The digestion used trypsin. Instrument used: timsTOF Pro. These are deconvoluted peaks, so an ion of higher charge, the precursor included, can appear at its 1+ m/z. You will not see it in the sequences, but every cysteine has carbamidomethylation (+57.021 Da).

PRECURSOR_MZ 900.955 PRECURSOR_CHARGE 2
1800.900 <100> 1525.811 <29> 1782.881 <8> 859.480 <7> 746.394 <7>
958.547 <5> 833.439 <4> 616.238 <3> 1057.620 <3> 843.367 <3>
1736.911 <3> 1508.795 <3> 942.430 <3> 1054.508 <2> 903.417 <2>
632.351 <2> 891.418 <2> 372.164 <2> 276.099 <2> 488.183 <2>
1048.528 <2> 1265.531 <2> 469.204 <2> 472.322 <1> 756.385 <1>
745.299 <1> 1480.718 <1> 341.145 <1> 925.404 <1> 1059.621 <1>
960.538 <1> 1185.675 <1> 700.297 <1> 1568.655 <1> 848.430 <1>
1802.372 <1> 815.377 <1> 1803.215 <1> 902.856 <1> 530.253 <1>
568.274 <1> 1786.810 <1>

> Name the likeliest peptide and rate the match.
{"M(+15.99)QPDQQVVINCAIIR": "very strong, 99%"}

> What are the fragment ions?
b2 276.10, QPD internal 341.15, QPDQ internal 469.20, y4 472.32, b4 488.18, PDQQV internal 568.27, b5 616.24, y5 632.35, y6 746.39, b7 843.37, y7 859.48, b8-NH3 925.40, b8 942.43, y8 958.55, y9 1057.62, y10 1185.68, y13-NH3 1508.80, y13 1525.81, prec 1800.90